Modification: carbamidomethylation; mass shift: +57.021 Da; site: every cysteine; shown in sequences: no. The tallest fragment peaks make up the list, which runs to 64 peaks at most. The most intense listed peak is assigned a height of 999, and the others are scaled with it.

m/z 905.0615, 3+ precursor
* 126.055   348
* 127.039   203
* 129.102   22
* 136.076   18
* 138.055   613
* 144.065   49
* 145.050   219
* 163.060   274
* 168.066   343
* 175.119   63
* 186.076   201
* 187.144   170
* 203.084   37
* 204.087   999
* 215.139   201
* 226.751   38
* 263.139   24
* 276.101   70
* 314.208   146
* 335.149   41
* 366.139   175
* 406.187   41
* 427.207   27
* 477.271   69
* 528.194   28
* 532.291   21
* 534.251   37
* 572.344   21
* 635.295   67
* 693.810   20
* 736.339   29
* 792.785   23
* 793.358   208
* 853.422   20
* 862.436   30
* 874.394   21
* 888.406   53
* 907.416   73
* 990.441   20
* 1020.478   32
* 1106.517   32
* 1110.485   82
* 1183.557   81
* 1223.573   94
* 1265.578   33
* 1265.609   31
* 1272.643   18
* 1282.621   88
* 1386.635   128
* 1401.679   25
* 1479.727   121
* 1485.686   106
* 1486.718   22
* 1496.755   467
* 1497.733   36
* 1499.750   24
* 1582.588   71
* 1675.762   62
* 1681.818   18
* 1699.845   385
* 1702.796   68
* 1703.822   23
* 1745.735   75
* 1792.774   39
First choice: TIVYLN(HexNAc2Hex5)GTTQACR, probable, 90%
Molecular formula: C109H181N21O56S; Theoretical neutral mass: 2712.1682 Da; Precursor mass error: -2.0 ppm; Matched intensity: 65%
Peaks accounted for: ox HexNAc = 204.087 | ox HexNAc fragment = 138.055 | Y0 = 1496.755 | Y1 = 1699.845 | ox HexNAc-2H2O = 168.066 | y(7) = 793.358 | ox HexNAc-H2O = 186.076 | b(2) = 215.139 | ox HexHexNAc = 366.139 | a(2) = 187.144 | b(3) = 314.208 | y(11) = 1282.621 | y(10) = 1183.557 | y(8) = 907.416 | b(4) = 477.271 | y(5) = 635.295 | y(1) = 175.119 | ox HexNAc fragment = 144.065 | y(2) = 335.149 | y(3) = 406.187 | y(4) = 534.251 | y(9) = 1020.478 | y(11)-17 = 1265.609 | y(6) = 736.339 | ox Hex2HexNAc = 528.194 | VY internal = 263.139 | b(5)-18 = 572.344 | Imm-Y = 136.076

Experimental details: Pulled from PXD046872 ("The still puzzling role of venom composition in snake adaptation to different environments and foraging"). Recorded for this sample: material: venom (pooled per species); extract: in-solution tryptic digest (FASP); setting: wild-caught, Amazon rainforest. The protease used was trypsin. Instrument for these spectra: Orbitrap Exploris 480.